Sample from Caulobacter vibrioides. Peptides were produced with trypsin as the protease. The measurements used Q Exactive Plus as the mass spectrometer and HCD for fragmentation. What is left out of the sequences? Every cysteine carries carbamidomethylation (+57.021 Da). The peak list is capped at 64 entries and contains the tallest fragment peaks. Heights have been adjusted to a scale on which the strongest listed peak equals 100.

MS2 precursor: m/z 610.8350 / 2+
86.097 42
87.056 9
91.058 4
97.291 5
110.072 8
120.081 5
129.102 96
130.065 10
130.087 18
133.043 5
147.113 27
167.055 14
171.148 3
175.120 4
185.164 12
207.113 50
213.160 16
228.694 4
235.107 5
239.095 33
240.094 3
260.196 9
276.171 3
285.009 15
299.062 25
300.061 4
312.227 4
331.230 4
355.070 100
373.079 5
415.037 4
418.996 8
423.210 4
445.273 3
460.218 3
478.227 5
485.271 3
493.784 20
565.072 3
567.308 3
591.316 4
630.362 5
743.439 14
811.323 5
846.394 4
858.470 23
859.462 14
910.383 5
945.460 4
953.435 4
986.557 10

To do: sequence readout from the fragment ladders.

A neutral mass of 1219.655 Da follows from the precursor at m/z 610.8350 with charge 2+.

Reading from the C-terminal end, the y series starts at water plus a proton (19.018):
y1 147.113: +128.095 = K
y2 260.196: +113.083 = L/I
y3 331.230: +71.034 = A
y4 445.273: +114.043 = N
y6 630.362: +185.089 = a mass that would fit A + N, or G + Q
y7 743.439: +113.077 = L/I
y8 858.470: +115.031 = D
y9 986.557: +128.087 = K
Mass difference, last y ion to MH+: 234.11 = a mass that would fit A + Y, or F + S, or H + P

The b-ion series, read from the N-terminus, with a start of 1.007 (one proton):
b2 235.107: +234.100 = a mass that would fit A + Y, or F + S, or H + P
b4 478.227: +243.120 = a mass that would fit D + K, or G + W, or R + S
b5 591.316: +113.089 = L/I

Together the steps give {234.100}KDL{185.089}NALK, with each open stretch written as its mass. Any L could be I.

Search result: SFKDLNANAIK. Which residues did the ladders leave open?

The gap of 234.100 is SF, calculated 234.100.
The gap of 185.089 is NA, calculated 185.080.
Whole peptide: calculated 1219.656 Da, measured 1219.655.

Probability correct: 0.99
Labelled peaks: 86.097: L/I immonium, 87.056: N immonium, 120.081: F immonium, 129.102: y1-H2O, 130.087: y1-NH3, 147.113: y1, 207.113: a2, 235.107: b2, 260.196: y2, 331.230: y3, 445.273: y4, 460.218: b4-H2O, 478.227: b4, 485.271: y9-NH3++, 493.784: y9++, 567.308: y10++, 591.316: b5, 630.362: y6, 743.439: y7, 858.470: y8, 986.557: y9